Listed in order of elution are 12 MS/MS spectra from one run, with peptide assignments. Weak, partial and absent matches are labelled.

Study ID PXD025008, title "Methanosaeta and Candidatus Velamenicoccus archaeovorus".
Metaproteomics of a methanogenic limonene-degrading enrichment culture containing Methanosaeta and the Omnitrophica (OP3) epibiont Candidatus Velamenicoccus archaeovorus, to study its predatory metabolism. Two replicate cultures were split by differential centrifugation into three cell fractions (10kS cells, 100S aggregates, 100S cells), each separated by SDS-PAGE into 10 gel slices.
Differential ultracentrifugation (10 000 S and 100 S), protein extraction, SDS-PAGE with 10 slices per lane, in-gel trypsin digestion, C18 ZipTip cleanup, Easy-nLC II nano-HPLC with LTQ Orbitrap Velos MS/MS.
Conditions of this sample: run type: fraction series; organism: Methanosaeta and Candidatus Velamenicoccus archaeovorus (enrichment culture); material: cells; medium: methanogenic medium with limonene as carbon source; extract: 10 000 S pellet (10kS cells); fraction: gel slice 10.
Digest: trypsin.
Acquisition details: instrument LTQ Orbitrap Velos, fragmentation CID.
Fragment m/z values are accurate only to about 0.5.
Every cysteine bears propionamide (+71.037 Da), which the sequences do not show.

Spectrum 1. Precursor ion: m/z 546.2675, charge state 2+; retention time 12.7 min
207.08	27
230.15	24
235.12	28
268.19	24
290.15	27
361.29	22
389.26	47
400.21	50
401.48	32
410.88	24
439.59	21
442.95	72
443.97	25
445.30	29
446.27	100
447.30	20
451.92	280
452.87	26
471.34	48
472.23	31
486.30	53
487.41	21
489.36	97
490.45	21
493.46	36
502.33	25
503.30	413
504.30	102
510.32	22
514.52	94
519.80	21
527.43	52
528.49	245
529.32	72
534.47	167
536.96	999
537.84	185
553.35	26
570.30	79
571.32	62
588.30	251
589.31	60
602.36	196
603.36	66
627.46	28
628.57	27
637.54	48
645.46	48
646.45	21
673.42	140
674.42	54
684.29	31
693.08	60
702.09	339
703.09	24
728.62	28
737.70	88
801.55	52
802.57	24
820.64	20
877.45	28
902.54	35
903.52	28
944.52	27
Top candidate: GMTQAVGGNQK with an M+1 precursor [probable, 90%]
Modifications: none
Cleavages seen: 8 of 10
Fragment annotation:
207.08	27	?
230.15	24	?
235.12	28	?
268.19	24	?
290.15	27	b(3)
361.29	22	?
389.26	47	y(3)
400.21	50	b(4)-H2O
401.48	32	?
410.88	24	?
439.59	21	?
442.95	72	?
443.97	25	?
445.30	29	?
446.27	100	y(4)
447.30	20	y(4) iso1
451.92	280	y(9)²⁺
452.87	26	?
471.34	48	?
472.23	31	?
486.30	53	y(5)-NH3
487.41	21	y(5)-NH3 iso1
489.36	97	b(5)
490.45	21	b(5) iso1
493.46	36	?
502.33	25	?
503.30	413	y(5)
504.30	102	y(5) iso1
510.32	22	?
514.52	94	?
519.80	21	?
527.43	52	?
528.49	245	?
529.32	72	?
534.47	167	?
536.96	999	precursor-H2O²⁺
537.84	185	?
553.35	26	?
570.30	79	b(6)-H2O
571.32	62	?
588.30	251	b(6)
589.31	60	b(6) iso1
602.36	196	y(6)
603.36	66	y(6) iso1
627.46	28	?
628.57	27	?
637.54	48	?
645.46	48	b(7)
646.45	21	b(7) iso1
673.42	140	y(7)
674.42	54	?
684.29	31	b(8)-H2O
693.08	60	?
702.09	339	?
703.09	24	?
728.62	28	?
737.70	88	?
801.55	52	y(8)
802.57	24	y(8) iso1
820.64	20	?
877.45	28	?
902.54	35	y(9)
903.52	28	?
944.52	27	b(10)

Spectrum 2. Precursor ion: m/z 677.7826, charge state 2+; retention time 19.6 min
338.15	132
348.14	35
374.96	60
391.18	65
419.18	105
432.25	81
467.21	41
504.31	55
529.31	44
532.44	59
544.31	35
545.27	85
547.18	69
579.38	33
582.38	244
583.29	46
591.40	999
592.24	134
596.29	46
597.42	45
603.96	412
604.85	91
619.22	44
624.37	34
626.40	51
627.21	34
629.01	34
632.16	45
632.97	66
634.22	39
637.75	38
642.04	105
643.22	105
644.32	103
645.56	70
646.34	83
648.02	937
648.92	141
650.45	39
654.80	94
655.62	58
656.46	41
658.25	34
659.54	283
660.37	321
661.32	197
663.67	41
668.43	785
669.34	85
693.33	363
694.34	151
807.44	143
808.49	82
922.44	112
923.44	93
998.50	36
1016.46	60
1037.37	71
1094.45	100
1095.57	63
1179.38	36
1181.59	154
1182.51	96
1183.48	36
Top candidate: TASGDDNPEEYR with an M+1 precursor [secure, 99%]
Modifications: none
Cleavages seen: 10 of 11
Fragment annotation:
338.15	132	y(2)
348.14	35	?
374.96	60	?
391.18	65	?
419.18	105	?
432.25	81	b(5)
467.21	41	y(3)
504.31	55	?
529.31	44	b(6)-H2O
532.44	59	?
544.31	35	?
545.27	85	?
547.18	69	b(6)
579.38	33	?
582.38	244	y(10)-H2O²⁺
583.29	46	?
591.40	999	y(10)²⁺
592.24	134	?
596.29	46	y(4)
597.42	45	?
603.96	412	?
604.85	91	?
619.22	44	?
624.37	34	?
626.40	51	?
627.21	34	?
629.01	34	?
632.16	45	?
632.97	66	?
634.22	39	?
637.75	38	?
642.04	105	?
643.22	105	b(7)-H2O
644.32	103	?
645.56	70	?
646.34	83	?
648.02	937	?
648.92	141	?
650.45	39	?
654.80	94	?
655.62	58	?
656.46	41	?
658.25	34	?
659.54	283	?
660.37	321	?
661.32	197	b(7)
663.67	41	?
668.43	785	precursor-H2O²⁺
669.34	85	?
693.33	363	y(5)
694.34	151	y(5) iso1
807.44	143	y(6)
808.49	82	y(6) iso1
922.44	112	y(7)
923.44	93	?
998.50	36	b(10)-H2O
1016.46	60	b(10)
1037.37	71	y(8)
1094.45	100	y(9)
1095.57	63	y(9) iso1
1179.38	36	b(11)
1181.59	154	y(10)
1182.51	96	y(10) iso1
1183.48	36	?

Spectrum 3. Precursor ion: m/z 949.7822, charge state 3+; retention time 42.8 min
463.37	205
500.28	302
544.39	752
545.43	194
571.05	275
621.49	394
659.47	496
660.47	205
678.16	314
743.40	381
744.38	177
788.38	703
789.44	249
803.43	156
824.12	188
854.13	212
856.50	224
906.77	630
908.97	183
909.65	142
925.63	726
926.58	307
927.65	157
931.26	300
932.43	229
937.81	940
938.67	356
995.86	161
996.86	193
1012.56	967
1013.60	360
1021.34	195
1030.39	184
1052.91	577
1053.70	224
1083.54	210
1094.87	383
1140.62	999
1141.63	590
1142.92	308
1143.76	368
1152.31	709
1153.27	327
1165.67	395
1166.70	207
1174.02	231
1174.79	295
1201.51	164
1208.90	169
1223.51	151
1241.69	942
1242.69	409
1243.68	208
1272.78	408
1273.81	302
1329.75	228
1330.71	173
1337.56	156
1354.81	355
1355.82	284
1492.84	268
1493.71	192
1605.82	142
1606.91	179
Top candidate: ERVDQDLSSGNAGYLTGASHEDLQAGR with an M+1 precursor [secure, 99%]
Modifications: none
Cleavages seen: 16 of 26
Fragment annotation:
463.37	205	y(8)²⁺ or b(8)-H2O²⁺
500.28	302	b(4)
544.39	752	y(5)
545.43	194	y(5) iso1
571.05	275	y(11)²⁺
621.49	394	y(12)²⁺
659.47	496	y(6)
660.47	205	y(6) iso1
678.16	314	y(13)²⁺
743.40	381	b(6)
744.38	177	b(6) iso1
788.38	703	y(7)
789.44	249	y(7) iso1
803.43	156	b(15)²⁺
824.12	188	?
854.13	212	b(16)²⁺
856.50	224	b(7)
906.77	630	y(26)³⁺
908.97	183	y(18)²⁺ or b(18)-H2O²⁺
909.65	142	?
925.63	726	y(8)
926.58	307	y(8) iso1
927.65	157	?
931.26	300	?
932.43	229	?
937.81	940	?
938.67	356	?
995.86	161	y(20)²⁺
996.86	193	?
1012.56	967	y(9)
1013.60	360	y(9) iso1
1021.34	195	?
1030.39	184	?
1052.91	577	y(21)²⁺
1053.70	224	?
1083.54	210	y(10)
1094.87	383	b(21)²⁺
1140.62	999	y(11)
1141.63	590	y(11) iso1
1142.92	308	?
1143.76	368	?
1152.31	709	b(22)²⁺
1153.27	327	?
1165.67	395	?
1166.70	207	?
1174.02	231	y(23)²⁺
1174.79	295	?
1201.51	164	b(11)
1208.90	169	b(23)²⁺
1223.51	151	?
1241.69	942	y(12)
1242.69	409	y(12) iso1
1243.68	208	?
1272.78	408	b(24)²⁺ or b(12)
1273.81	302	?
1329.75	228	b(13)
1330.71	173	b(13) iso1
1337.56	156	?
1354.81	355	y(13)
1355.82	284	y(13) iso1
1492.84	268	b(14)
1493.71	192	b(14) iso1
1605.82	142	b(15)
1606.91	179	?

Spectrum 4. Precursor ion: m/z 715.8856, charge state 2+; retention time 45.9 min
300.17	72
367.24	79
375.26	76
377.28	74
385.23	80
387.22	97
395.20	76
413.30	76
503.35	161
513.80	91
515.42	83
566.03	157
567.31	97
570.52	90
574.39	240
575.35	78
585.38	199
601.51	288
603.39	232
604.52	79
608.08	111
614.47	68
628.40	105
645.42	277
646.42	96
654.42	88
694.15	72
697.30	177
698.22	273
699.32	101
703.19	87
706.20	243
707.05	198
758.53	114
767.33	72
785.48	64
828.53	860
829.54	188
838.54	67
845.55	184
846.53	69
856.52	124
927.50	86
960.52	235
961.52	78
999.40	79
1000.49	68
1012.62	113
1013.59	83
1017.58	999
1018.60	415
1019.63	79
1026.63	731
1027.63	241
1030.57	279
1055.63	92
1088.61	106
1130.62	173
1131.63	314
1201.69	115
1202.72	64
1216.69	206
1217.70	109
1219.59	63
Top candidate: EVAIGDSLAAQVEK with an M+1 precursor [probable, 90%]
Modifications: none
Cleavages seen: 10 of 13
Fragment annotation:
300.17	72	b(3)
367.24	79	?
375.26	76	y(3)
377.28	74	?
385.23	80	a(4)
387.22	97	?
395.20	76	b(4)-H2O
413.30	76	b(4)
503.35	161	y(4)
513.80	91	?
515.42	83	?
566.03	157	y(11)²⁺
567.31	97	b(6)-H2O
570.52	90	?
574.39	240	y(5)
575.35	78	y(5) iso1
585.38	199	b(6)
601.51	288	y(12)²⁺
603.39	232	?
604.52	79	?
608.08	111	?
614.47	68	?
628.40	105	y(6)-NH3
645.42	277	y(6)
646.42	96	y(6) iso1
654.42	88	b(7)-H2O
694.15	72	?
697.30	177	?
698.22	273	?
699.32	101	?
703.19	87	?
706.20	243	?
707.05	198	?
758.53	114	y(7)
767.33	72	b(8)-H2O
785.48	64	b(8)
828.53	860	y(8)-NH3 or a(9)
829.54	188	?
838.54	67	b(9)-H2O
845.55	184	y(8)
846.53	69	y(8) iso1
856.52	124	b(9)
927.50	86	b(10)
960.52	235	y(9)
961.52	78	y(9) iso1
999.40	79	?
1000.49	68	?
1012.62	113	?
1013.59	83	?
1017.58	999	y(10)
1018.60	415	y(10) iso1
1019.63	79	?
1026.63	731	?
1027.63	241	?
1030.57	279	?
1055.63	92	b(11)
1088.61	106	?
1130.62	173	y(11)
1131.63	314	?
1201.69	115	y(12)
1202.72	64	y(12) iso1
1216.69	206	?
1217.70	109	?
1219.59	63	?

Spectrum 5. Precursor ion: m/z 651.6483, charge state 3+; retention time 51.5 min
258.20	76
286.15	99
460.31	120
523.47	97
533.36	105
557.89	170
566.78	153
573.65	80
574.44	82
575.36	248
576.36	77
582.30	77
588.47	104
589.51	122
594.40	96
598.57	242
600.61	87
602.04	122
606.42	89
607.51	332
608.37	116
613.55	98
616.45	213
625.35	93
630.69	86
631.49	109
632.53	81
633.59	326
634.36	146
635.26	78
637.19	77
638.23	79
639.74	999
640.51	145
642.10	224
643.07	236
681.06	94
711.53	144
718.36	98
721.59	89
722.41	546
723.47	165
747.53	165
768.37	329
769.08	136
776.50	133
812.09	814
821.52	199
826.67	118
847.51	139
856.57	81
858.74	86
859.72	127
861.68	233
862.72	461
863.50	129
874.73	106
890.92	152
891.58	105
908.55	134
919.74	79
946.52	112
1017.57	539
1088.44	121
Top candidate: GDGTSNEDRISVFN[+0.9840]SVVR [secure, 98%]
Modifications: deamidation on N14
Cleavages seen: 11 of 17
Fragment annotation:
258.20	76	?
286.15	99	?
460.31	120	y(4)
523.47	97	b(10)²⁺
533.36	105	?
557.89	170	b(11)-H2O²⁺
566.78	153	b(11)²⁺
573.65	80	?
574.44	82	?
575.36	248	y(5)
576.36	77	y(5) iso1
582.30	77	?
588.47	104	?
589.51	122	y(10)²⁺
594.40	96	?
598.57	242	?
600.61	87	?
602.04	122	?
606.42	89	?
607.51	332	b(12)-H2O²⁺
608.37	116	?
613.55	98	?
616.45	213	b(12)²⁺
625.35	93	?
630.69	86	?
631.49	109	?
632.53	81	?
633.59	326	?
634.36	146	?
635.26	78	?
637.19	77	?
638.23	79	?
639.74	999	?
640.51	145	?
642.10	224	?
643.07	236	?
681.06	94	?
711.53	144	y(12)²⁺
718.36	98	?
721.59	89	?
722.41	546	y(6)
723.47	165	y(6) iso1
747.53	165	b(14)²⁺
768.37	329	y(13)²⁺
769.08	136	?
776.50	133	b(8)
812.09	814	y(14)²⁺
821.52	199	y(7)
826.67	118	?
847.51	139	?
856.57	81	?
858.74	86	?
859.72	127	?
861.68	233	?
862.72	461	y(15)²⁺
863.50	129	?
874.73	106	?
890.92	152	y(16)²⁺
891.58	105	?
908.55	134	y(8)
919.74	79	?
946.52	112	?
1017.57	539	?
1088.44	121	?

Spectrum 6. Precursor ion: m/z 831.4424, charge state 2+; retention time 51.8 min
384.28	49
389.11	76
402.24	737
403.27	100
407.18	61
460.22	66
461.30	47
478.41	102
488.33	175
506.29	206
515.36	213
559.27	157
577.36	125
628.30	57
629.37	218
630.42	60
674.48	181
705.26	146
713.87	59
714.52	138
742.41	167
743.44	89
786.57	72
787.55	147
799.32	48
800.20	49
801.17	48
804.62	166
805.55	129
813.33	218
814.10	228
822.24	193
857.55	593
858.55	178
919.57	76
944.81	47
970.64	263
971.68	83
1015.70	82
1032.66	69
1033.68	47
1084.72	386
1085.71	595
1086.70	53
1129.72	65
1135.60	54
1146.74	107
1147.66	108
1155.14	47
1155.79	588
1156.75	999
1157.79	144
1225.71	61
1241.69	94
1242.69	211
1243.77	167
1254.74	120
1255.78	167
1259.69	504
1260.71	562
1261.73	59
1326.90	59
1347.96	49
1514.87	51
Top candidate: YATAVANLDLNLPSAK with an M+1 precursor [outside chance, 35%] / YATAVAN[+0.9840]LDLNLPSAK [outside chance, 30%] / YATAVANLDLN[+0.9840]LPSAK [outside chance, 25%]
Fragment annotation (first sequence):
384.28	49	y(4)-H2O
389.11	76	b(4)-H2O
402.24	737	y(4)
403.27	100	y(4) iso1
407.18	61	b(4)
460.22	66	?
461.30	47	?
478.41	102	?
488.33	175	b(5)-H2O
506.29	206	b(5)
515.36	213	y(5)
559.27	157	b(6)-H2O
577.36	125	b(6)
628.30	57	?
629.37	218	y(6)
630.42	60	y(6) iso1
674.48	181	b(7)-NH3
705.26	146	?
713.87	59	y(14)²⁺
714.52	138	?
742.41	167	y(7)
743.44	89	y(7) iso1
786.57	72	b(8)-H2O
787.55	147	?
799.32	48	?
800.20	49	?
801.17	48	?
804.62	166	?
805.55	129	?
813.33	218	?
814.10	228	?
822.24	193	precursor-H2O²⁺
857.55	593	y(8)
858.55	178	y(8) iso1
919.57	76	b(9)
944.81	47	?
970.64	263	y(9)
971.68	83	y(9) iso1
1015.70	82	?
1032.66	69	b(10)
1033.68	47	b(10) iso1
1084.72	386	y(10)
1085.71	595	?
1086.70	53	?
1129.72	65	b(11)-NH3
1135.60	54	?
1146.74	107	b(11)
1147.66	108	?
1155.14	47	?
1155.79	588	y(11)
1156.75	999	?
1157.79	144	?
1225.71	61	?
1241.69	94	b(12)-H2O
1242.69	211	b(12)-NH3
1243.77	167	b(12)-NH3 iso1
1254.74	120	y(12)
1255.78	167	?
1259.69	504	b(12)
1260.71	562	?
1261.73	59	?
1326.90	59	?
1347.96	49	?
1514.87	51	b(15)

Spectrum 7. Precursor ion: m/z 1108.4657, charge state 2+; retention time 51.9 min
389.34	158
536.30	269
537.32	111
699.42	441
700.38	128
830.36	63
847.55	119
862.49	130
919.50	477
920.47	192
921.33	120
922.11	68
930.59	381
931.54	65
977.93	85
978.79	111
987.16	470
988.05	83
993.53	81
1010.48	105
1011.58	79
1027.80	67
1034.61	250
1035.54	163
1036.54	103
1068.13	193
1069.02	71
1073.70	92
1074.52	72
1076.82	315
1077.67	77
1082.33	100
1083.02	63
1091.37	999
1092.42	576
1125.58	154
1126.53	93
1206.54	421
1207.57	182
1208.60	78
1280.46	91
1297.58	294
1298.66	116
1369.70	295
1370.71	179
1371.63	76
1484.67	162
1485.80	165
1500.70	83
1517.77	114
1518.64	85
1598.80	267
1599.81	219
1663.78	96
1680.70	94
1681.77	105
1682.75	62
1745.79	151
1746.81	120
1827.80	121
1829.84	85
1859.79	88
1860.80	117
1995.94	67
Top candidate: SGVLNM[+15.9949]NDYDGN[+0.9840]GYYFNAGK [secure, 99%]
Modifications: oxidation on M6 and deamidation on N12
Cleavages seen: 14 of 19
Fragment annotation:
389.34	158	y(4)
536.30	269	y(5)
537.32	111	y(5) iso1
699.42	441	y(6)
700.38	128	y(6) iso1
830.36	63	b(8)-NH3
847.55	119	b(8)
862.49	130	y(7)
919.50	477	y(8)
920.47	192	y(8) iso1
921.33	120	?
922.11	68	?
930.59	381	y(16)²⁺
931.54	65	?
977.93	85	y(17)-H2O²⁺
978.79	111	?
987.16	470	y(17)²⁺
988.05	83	?
993.53	81	b(9)-NH3
1010.48	105	b(9)
1011.58	79	b(9) iso1
1027.80	67	?
1034.61	250	y(9)
1035.54	163	y(9) iso1
1036.54	103	?
1068.13	193	?
1069.02	71	?
1073.70	92	?
1074.52	72	?
1076.82	315	?
1077.67	77	?
1082.33	100	?
1083.02	63	?
1091.37	999	y(10)
1092.42	576	y(10) iso1
1125.58	154	b(10)
1126.53	93	b(10) iso1
1206.54	421	y(11)
1207.57	182	y(11) iso1
1208.60	78	?
1280.46	91	b(12)-NH3
1297.58	294	b(12)
1298.66	116	b(12) iso1
1369.70	295	y(12)
1370.71	179	y(12) iso1
1371.63	76	?
1484.67	162	y(13)
1485.80	165	y(13) iso1
1500.70	83	b(14)-NH3
1517.77	114	b(14)
1518.64	85	b(14) iso1
1598.80	267	y(14)
1599.81	219	y(14) iso1
1663.78	96	b(15)-NH3
1680.70	94	b(15)
1681.77	105	b(15) iso1
1682.75	62	?
1745.79	151	y(15)
1746.81	120	y(15) iso1
1827.80	121	b(16)
1829.84	85	?
1859.79	88	y(16)
1860.80	117	y(16) iso1
1995.94	67	b(18)-NH3

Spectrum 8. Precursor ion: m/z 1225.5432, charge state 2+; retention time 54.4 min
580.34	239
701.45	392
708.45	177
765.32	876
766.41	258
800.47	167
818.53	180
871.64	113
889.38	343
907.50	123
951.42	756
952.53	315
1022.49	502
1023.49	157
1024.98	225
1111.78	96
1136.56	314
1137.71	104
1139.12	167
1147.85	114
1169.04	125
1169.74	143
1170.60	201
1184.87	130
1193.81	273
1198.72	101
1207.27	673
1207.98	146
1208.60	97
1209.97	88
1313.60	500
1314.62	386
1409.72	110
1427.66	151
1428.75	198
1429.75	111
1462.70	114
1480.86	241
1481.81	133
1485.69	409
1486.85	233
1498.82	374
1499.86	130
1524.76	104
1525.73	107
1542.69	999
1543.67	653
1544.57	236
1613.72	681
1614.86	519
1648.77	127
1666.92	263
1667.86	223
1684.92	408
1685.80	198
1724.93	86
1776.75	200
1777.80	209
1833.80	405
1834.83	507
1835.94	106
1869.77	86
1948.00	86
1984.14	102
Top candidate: GVASSTLGYAGGDGSFAWGGANSM[+15.9949]GR with an M+1 precursor [secure, 99%]
Modifications: oxidation on M24
Cleavages seen: 14 of 25
Fragment annotation:
580.34	239	y(5)
701.45	392	?
708.45	177	y(7)
765.32	876	y(8)
766.41	258	y(8) iso1
800.47	167	?
818.53	180	b(9)-H2O
871.64	113	?
889.38	343	?
907.50	123	b(10)
951.42	756	y(9)
952.53	315	y(9) iso1
1022.49	502	y(10)
1023.49	157	y(10) iso1
1024.98	225	?
1111.78	96	y(23)²⁺
1136.56	314	b(13)
1137.71	104	b(13) iso1
1139.12	167	?
1147.85	114	?
1169.04	125	?
1169.74	143	y(11)
1170.60	201	?
1184.87	130	?
1193.81	273	?
1198.72	101	?
1207.27	673	?
1207.98	146	?
1208.60	97	?
1209.97	88	?
1313.60	500	y(13)
1314.62	386	y(13) iso1
1409.72	110	b(16)-H2O
1427.66	151	b(16)
1428.75	198	y(14)
1429.75	111	y(14) iso1
1462.70	114	?
1480.86	241	?
1481.81	133	?
1485.69	409	y(15)
1486.85	233	y(15) iso1
1498.82	374	b(17)
1499.86	130	b(17) iso1
1524.76	104	y(16)-H2O
1525.73	107	y(16)-NH3
1542.69	999	y(16)
1543.67	653	y(16) iso1
1544.57	236	?
1613.72	681	y(17)
1614.86	519	y(17) iso1
1648.77	127	?
1666.92	263	?
1667.86	223	?
1684.92	408	b(18)
1685.80	198	b(18) iso1
1724.93	86	?
1776.75	200	y(18)
1777.80	209	y(18) iso1
1833.80	405	y(19)
1834.83	507	y(19) iso1
1835.94	106	?
1869.77	86	b(21)
1948.00	86	?
1984.14	102	?

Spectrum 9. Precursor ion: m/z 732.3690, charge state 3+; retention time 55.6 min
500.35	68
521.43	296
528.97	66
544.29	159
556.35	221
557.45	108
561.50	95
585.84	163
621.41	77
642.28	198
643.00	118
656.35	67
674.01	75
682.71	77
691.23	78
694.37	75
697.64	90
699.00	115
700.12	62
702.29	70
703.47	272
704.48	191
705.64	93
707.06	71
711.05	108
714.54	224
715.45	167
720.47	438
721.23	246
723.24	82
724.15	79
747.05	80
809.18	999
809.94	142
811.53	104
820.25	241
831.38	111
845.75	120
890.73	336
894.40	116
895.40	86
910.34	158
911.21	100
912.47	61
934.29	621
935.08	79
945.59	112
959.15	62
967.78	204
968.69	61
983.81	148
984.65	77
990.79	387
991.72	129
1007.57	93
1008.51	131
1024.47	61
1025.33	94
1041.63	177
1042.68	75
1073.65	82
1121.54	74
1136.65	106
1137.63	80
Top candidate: NNM[+15.9949]EFDKIIQNQFPAQIK with an M+1 precursor [secure, 98%]
Modifications: oxidation on M3
Cleavages seen: 11 of 17
Fragment annotation:
500.35	68	?
521.43	296	?
528.97	66	?
544.29	159	?
556.35	221	y(5)
557.45	108	y(5) iso1
561.50	95	b(9)²⁺
585.84	163	?
621.41	77	?
642.28	198	?
643.00	118	?
656.35	67	?
674.01	75	?
682.71	77	b(11)²⁺
691.23	78	?
694.37	75	?
697.64	90	?
699.00	115	?
700.12	62	?
702.29	70	?
703.47	272	y(6)
704.48	191	?
705.64	93	?
707.06	71	?
711.05	108	?
714.54	224	y(12)²⁺
715.45	167	?
720.47	438	?
721.23	246	?
723.24	82	?
724.15	79	?
747.05	80	?
809.18	999	?
809.94	142	?
811.53	104	?
820.25	241	b(13)²⁺
831.38	111	y(7)
845.75	120	y(14)²⁺
890.73	336	?
894.40	116	?
895.40	86	?
910.34	158	y(15)²⁺
911.21	100	?
912.47	61	?
934.29	621	?
935.08	79	?
945.59	112	y(8)
959.15	62	b(16)-H2O²⁺
967.78	204	?
968.69	61	?
983.81	148	y(16)²⁺
984.65	77	?
990.79	387	?
991.72	129	?
1007.57	93	?
1008.51	131	b(8)
1024.47	61	b(17)²⁺
1025.33	94	?
1041.63	177	?
1042.68	75	?
1073.65	82	y(9)
1121.54	74	b(9)
1136.65	106	?
1137.63	80	?

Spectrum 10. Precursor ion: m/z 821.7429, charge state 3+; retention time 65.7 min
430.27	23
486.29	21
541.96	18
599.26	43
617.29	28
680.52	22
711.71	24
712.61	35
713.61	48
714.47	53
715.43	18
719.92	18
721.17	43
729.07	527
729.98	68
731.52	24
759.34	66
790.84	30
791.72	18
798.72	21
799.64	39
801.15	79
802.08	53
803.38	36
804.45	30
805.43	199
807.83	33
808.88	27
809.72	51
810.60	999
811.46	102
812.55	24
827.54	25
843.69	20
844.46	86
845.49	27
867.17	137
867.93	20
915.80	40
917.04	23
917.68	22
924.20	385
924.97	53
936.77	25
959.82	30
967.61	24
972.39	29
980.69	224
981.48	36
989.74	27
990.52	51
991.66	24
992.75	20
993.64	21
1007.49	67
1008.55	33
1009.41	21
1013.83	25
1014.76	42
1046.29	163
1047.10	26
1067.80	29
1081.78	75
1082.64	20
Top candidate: TSLAMLNIYPYNN[+0.9840]GHIMVAPSR [favoured, 80%]
Fragment annotation:
430.27	23	y(4)
486.29	21	?
541.96	18	?
599.26	43	?
617.29	28	b(6)
680.52	22	?
711.71	24	?
712.61	35	?
713.61	48	?
714.47	53	?
715.43	18	?
719.92	18	?
721.17	43	?
729.07	527	y(13)²⁺
729.98	68	?
731.52	24	b(7)
759.34	66	?
790.84	30	?
791.72	18	?
798.72	21	?
799.64	39	?
801.15	79	?
802.08	53	?
803.38	36	?
804.45	30	?
805.43	199	?
807.83	33	?
808.88	27	?
809.72	51	?
810.60	999	y(14)²⁺
811.46	102	?
812.55	24	?
827.54	25	?
843.69	20	?
844.46	86	b(8)
845.49	27	b(8) iso1
867.17	137	y(15)²⁺
867.93	20	?
915.80	40	?
917.04	23	?
917.68	22	?
924.20	385	y(16)²⁺
924.97	53	?
936.77	25	?
959.82	30	?
967.61	24	y(9)
972.39	29	?
980.69	224	y(17)²⁺
981.48	36	?
989.74	27	?
990.52	51	?
991.66	24	?
992.75	20	?
993.64	21	?
1007.49	67	b(9)
1008.55	33	b(9) iso1
1009.41	21	?
1013.83	25	?
1014.76	42	?
1046.29	163	y(18)²⁺
1047.10	26	?
1067.80	29	?
1081.78	75	?
1082.64	20	?

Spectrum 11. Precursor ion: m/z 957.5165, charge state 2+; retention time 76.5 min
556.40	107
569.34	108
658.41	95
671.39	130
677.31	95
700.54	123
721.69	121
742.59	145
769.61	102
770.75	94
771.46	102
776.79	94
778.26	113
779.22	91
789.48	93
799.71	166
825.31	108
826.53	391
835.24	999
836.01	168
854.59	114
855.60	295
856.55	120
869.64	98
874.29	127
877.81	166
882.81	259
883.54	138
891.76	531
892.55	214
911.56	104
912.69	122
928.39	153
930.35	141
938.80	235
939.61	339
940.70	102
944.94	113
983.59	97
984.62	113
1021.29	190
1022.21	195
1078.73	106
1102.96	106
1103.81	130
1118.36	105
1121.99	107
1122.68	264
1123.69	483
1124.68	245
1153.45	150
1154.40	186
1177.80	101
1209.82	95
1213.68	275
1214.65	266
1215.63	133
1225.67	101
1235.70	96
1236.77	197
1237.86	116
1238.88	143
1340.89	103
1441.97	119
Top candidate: GKDAALN[+0.9840]AIEMVNLLDII [probable, 95%]
Modifications: deamidation on N7
Cleavages seen: 8 of 17
Fragment annotation:
556.40	107	b(6)
569.34	108	?
658.41	95	?
671.39	130	b(7)
677.31	95	?
700.54	123	y(6)
721.69	121	?
742.59	145	b(8)
769.61	102	?
770.75	94	?
771.46	102	?
776.79	94	?
778.26	113	?
779.22	91	?
789.48	93	?
799.71	166	y(7)
825.31	108	?
826.53	391	?
835.24	999	?
836.01	168	?
854.59	114	?
855.60	295	b(9)
856.55	120	b(9) iso1
869.64	98	?
874.29	127	?
877.81	166	?
882.81	259	?
883.54	138	?
891.76	531	?
892.55	214	?
911.56	104	?
912.69	122	?
928.39	153	?
930.35	141	?
938.80	235	?
939.61	339	?
940.70	102	?
944.94	113	?
983.59	97	?
984.62	113	b(10)
1021.29	190	?
1022.21	195	?
1078.73	106	?
1102.96	106	?
1103.81	130	?
1118.36	105	?
1121.99	107	?
1122.68	264	?
1123.69	483	?
1124.68	245	?
1153.45	150	?
1154.40	186	?
1177.80	101	?
1209.82	95	?
1213.68	275	?
1214.65	266	?
1215.63	133	?
1225.67	101	?
1235.70	96	?
1236.77	197	?
1237.86	116	?
1238.88	143	?
1340.89	103	?
1441.97	119	b(14)

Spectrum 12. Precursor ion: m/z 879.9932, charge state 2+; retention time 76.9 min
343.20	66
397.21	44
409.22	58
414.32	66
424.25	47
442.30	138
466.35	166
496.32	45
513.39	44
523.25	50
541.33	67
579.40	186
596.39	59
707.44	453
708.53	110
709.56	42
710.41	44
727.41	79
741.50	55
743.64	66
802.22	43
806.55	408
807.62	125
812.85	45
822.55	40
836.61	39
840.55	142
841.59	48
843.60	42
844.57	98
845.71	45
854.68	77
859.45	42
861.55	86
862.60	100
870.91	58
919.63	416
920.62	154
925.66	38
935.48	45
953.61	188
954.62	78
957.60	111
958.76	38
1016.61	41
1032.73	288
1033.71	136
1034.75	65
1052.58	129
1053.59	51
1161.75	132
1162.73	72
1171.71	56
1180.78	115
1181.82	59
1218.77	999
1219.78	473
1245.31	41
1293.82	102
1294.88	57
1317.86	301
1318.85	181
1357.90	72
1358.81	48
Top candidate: VN[+0.9840]GGLVGEILVQLGFSR [probable, 95%]
Modifications: deamidation on N2
Cleavages seen: 10 of 16
Fragment annotation:
343.20	66	?
397.21	44	?
409.22	58	y(3)
414.32	66	a(5)
424.25	47	b(5)-H2O
442.30	138	b(5)
466.35	166	y(4)
496.32	45	?
513.39	44	a(6)
523.25	50	?
541.33	67	b(6)
579.40	186	y(5)
596.39	59	?
707.44	453	y(6)
708.53	110	y(6) iso1
709.56	42	?
710.41	44	b(8)-NH3
727.41	79	b(8)
741.50	55	?
743.64	66	?
802.22	43	?
806.55	408	y(7)
807.62	125	y(7) iso1
812.85	45	?
822.55	40	b(9)-H2O
836.61	39	?
840.55	142	b(9)
841.59	48	b(9) iso1
843.60	42	?
844.57	98	?
845.71	45	?
854.68	77	?
859.45	42	?
861.55	86	?
862.60	100	?
870.91	58	?
919.63	416	y(8)
920.62	154	y(8) iso1
925.66	38	a(10)
935.48	45	?
953.61	188	b(10)
954.62	78	b(10) iso1
957.60	111	?
958.76	38	?
1016.61	41	?
1032.73	288	y(9)
1033.71	136	y(9) iso1
1034.75	65	?
1052.58	129	b(11)
1053.59	51	b(11) iso1
1161.75	132	y(10)
1162.73	72	?
1171.71	56	?
1180.78	115	b(12)
1181.82	59	b(12) iso1
1218.77	999	y(11)
1219.78	473	y(11) iso1
1245.31	41	?
1293.82	102	b(13)
1294.88	57	b(13) iso1
1317.86	301	y(12)
1318.85	181	y(12) iso1
1357.90	72	?
1358.81	48	?